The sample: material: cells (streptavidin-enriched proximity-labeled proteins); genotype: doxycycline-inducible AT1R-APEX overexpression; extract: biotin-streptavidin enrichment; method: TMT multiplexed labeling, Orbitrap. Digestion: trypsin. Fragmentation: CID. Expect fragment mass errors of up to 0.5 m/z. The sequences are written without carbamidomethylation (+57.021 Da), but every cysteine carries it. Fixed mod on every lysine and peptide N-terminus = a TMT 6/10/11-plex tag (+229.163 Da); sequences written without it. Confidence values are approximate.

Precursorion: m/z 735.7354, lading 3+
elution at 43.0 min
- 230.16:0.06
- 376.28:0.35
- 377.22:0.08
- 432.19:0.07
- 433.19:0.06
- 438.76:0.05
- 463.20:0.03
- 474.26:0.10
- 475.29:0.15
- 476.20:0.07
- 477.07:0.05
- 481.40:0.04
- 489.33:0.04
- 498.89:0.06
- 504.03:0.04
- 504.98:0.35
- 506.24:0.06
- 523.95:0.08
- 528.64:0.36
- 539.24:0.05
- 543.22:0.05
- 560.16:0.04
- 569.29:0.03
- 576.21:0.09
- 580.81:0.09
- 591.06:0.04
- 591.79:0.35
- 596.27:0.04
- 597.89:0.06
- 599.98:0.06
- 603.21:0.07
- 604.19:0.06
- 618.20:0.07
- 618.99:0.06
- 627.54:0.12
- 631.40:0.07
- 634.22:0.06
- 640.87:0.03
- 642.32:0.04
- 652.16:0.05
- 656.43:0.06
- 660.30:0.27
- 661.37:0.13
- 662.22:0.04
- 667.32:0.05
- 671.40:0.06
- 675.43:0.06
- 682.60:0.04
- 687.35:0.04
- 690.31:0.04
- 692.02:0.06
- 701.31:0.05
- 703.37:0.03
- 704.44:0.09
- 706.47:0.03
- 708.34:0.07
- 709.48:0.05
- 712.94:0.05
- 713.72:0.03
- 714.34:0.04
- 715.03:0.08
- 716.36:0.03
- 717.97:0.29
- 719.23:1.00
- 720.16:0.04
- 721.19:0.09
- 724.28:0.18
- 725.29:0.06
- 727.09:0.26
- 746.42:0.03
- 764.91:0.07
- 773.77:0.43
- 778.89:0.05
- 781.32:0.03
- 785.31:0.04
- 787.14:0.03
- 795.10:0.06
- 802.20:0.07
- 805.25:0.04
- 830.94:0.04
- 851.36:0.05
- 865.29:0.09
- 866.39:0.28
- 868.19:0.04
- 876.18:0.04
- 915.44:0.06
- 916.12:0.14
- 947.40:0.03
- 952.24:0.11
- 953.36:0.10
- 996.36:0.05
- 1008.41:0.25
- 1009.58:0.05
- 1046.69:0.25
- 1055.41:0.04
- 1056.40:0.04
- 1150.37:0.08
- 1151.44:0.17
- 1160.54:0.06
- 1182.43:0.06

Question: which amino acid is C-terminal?
Lysine, i.e. K.

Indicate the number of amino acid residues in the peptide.
19 residues.

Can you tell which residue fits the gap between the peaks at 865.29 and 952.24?
The spacing comes out at 86.95. That corresponds to serine (S), residue mass 87.03.

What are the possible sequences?
SADAGSFSPTPGQIGGAVK, 99%

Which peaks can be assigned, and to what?
773.77 (b14(2+)); 528.64 (y9(2+)); 376.28 (y1); 866.39 (b17(2+)); 660.30 (y5); 475.29 (y2); 661.37 (y5+i); 627.54 (y11(2+)); 952.24 (b8); 576.21 (b10(2+)); 865.29 (b7); 1150.37 (b10); 377.22 (y1+i)

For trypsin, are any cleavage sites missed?
None were missed.

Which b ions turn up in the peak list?
b7, b8, b10, b14 and b17.

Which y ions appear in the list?
y1, y2, y5, y9 and y11.

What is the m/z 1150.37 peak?
m/z 1150.37, ion b10, the first 10 residues (SADAGSFSPT), charge 1+.